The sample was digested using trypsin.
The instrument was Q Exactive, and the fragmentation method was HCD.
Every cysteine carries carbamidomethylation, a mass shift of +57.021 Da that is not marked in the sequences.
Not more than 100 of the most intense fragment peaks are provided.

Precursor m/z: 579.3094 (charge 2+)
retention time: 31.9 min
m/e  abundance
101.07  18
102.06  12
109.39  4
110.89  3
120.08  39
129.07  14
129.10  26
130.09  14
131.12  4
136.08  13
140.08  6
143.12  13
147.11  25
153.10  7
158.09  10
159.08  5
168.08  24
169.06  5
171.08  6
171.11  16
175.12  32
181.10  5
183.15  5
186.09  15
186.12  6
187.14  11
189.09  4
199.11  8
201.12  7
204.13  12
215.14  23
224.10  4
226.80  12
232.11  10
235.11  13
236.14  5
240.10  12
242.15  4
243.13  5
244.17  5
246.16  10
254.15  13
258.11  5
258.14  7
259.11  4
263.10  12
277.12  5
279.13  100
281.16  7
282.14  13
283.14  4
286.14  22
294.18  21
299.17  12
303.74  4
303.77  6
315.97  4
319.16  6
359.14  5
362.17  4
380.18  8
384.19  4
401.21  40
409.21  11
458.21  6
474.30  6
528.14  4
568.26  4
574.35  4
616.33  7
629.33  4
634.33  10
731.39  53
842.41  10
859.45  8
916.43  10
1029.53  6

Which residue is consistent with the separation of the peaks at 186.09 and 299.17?
With a residue mass of 113.08, leucine or isoleucine (L/I) matches the gap of 113.08.

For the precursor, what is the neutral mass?
First m/z − 1.00728, then × 2: 1156.604 Da.

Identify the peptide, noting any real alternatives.
QGIQPCTVVR - near certain

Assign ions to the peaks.
101.07 -> a1, 158.09 -> a2, 168.08 -> b2-H2O, 169.06 -> b2-NH3, 175.12 -> y1, 186.09 -> b2, 281.16 -> b3-H2O, 282.14 -> b3-NH3, 299.17 -> b3, 359.14 -> int PCT, 458.21 -> int PCTV, 474.30 -> y4, 616.33 -> y5-H2O, 634.33 -> y5, 731.39 -> y6, 842.41 -> y7-NH3, 859.45 -> y7